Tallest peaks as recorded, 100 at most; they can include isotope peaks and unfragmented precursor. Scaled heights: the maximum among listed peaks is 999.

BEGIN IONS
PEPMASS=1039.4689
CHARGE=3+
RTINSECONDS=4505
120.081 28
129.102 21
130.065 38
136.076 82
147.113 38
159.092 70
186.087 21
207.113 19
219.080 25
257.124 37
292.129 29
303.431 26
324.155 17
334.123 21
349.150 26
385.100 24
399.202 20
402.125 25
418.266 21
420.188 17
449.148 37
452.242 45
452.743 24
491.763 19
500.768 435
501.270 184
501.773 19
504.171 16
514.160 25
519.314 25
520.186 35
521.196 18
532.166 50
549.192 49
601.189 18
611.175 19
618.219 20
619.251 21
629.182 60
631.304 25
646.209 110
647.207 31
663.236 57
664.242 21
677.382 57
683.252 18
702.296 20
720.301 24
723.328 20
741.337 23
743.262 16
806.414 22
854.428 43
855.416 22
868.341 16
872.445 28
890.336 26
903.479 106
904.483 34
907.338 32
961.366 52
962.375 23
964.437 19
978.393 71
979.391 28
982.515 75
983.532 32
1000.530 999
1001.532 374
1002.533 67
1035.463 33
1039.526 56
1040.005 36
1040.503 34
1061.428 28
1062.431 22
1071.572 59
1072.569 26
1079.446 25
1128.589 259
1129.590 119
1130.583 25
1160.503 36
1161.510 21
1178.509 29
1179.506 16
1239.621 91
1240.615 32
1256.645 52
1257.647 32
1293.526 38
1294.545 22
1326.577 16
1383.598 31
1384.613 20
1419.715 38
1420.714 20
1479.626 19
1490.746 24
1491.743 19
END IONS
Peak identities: imm(F) at 120.081, y1-H2O at 129.102, imm(Y) at 136.076, y1 at 147.113, imm(W) at 159.092, QG internal at 186.087, M(+15.99)A internal at 219.080, QGA internal at 257.124, YQ internal at 292.129, PPE internal at 324.155, WM(+15.99) internal at 334.123, YQG internal at 349.150, b4-NH3 at 385.100, b4 at 402.125, y4 at 418.266, AYQG internal at 420.188, DWM(+15.99) internal at 449.148, y9++ at 452.242, y9++ iso1 at 452.743, y10-H2O++ at 491.763, y10++ at 500.768, y10++ iso1 at 501.270, y10++ iso2 at 501.773, y5 at 519.314, DWM(+15.99)A internal at 520.186, a5 at 521.196, b5-NH3 at 532.166, b5 at 549.192, PFATVD internal at 631.304, b6-NH3 at 646.209, b6-NH3 iso1 at 647.207, b6 at 663.236, b6 iso1 at 664.242, y7 at 677.382, b7-NH3 at 743.262, b8-NH3 at 890.336, y9 at 903.479, y9 iso1 at 904.483, b9-NH3 at 961.366, b9-NH3 iso1 at 962.375, b9 at 978.393, b9 iso1 at 979.391, y10-H2O at 982.515, y10 at 1000.530, y10 iso1 at 1001.532, y10 iso2 at 1002.533, b10-H2O at 1061.428, b10-H2O iso1 at 1062.431, y11 at 1071.572, y11 iso1 at 1072.569, b10 at 1079.446, y12 at 1128.589, y12 iso1 at 1129.590, b11-H2O at 1160.503, b11-H2O iso1 at 1161.510, b11 at 1178.509, b11 iso1 at 1179.506, y13-NH3 at 1239.621, y13-NH3 iso1 at 1240.615, y13 at 1256.645, y13 iso1 at 1257.647, b12 at 1293.526, y14 at 1419.715, y14 iso1 at 1420.714, b13 at 1479.626, y15 at 1490.746, y15 iso1 at 1491.743
Peptide: N(+0.98)GDNFNPFATVDWM(+15.99)AYQGAPPEGTTGTIK (fair); NGDN(+0.98)FNPFATVDWM(+15.99)AYQGAPPEGTTGTIK (speculative)
The fragments leave the site open.
Neutral mass: 3115.385 Da

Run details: Proteins were cut into peptides with trypsin. Precursors were fragmented using HCD.